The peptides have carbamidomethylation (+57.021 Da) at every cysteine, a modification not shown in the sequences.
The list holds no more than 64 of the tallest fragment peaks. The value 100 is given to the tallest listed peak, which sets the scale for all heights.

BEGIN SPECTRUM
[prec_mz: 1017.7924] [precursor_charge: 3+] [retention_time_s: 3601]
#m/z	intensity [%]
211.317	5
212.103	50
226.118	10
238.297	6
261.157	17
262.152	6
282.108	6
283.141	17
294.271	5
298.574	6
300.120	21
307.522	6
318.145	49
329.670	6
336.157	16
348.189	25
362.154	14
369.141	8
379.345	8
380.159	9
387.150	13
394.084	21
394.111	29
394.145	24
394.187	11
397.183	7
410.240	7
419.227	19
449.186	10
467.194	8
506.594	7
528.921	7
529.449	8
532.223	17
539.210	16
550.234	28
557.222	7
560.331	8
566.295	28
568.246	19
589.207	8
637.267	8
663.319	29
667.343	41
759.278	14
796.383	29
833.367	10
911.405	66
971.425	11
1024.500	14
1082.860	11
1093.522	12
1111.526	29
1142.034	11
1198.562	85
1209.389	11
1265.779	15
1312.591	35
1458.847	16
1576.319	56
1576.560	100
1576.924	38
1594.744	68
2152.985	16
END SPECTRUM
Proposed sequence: TSFMTISDPSDSSTPNANSSLDETFASNK [90%]
Modified residues: none
Elemental formula: C126H195N33O53S
Matched intensity: 56%
Bonds covered: 15 of 28
From protein: BCL domain-containing protein (A0A5K4EZG3)
Position in protein: 22-50
Observed mass: 3050.355 Da
Peak labels: 212.103 -> internal-PN, 261.157 -> y_2, 282.108 -> internal-SDP-H2O, 283.141 -> internal-PNA, 300.120 -> internal-SDP, 318.145 -> b_3-H2O, 336.157 -> b_3, 348.189 -> y_3, 387.150 -> internal-SDPS, 397.183 -> internal-PNAN, 419.227 -> y_4, 449.186 -> b_4-H2O, 467.194 -> b_4, 550.234 -> b_5-H2O, 566.295 -> y_5, 568.246 -> b_5, 663.319 -> b_6-H2O, 667.343 -> y_6, 796.383 -> y_7, 911.405 -> y_8, 1024.500 -> y_9, 1093.522 -> y_10-H2O, 1111.526 -> y_10, 1198.562 -> y_11, 1312.591 -> y_12, 1594.744 -> y_15

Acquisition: The sample was sourced from Schistosoma mansoni. Digestion was done with trypsin.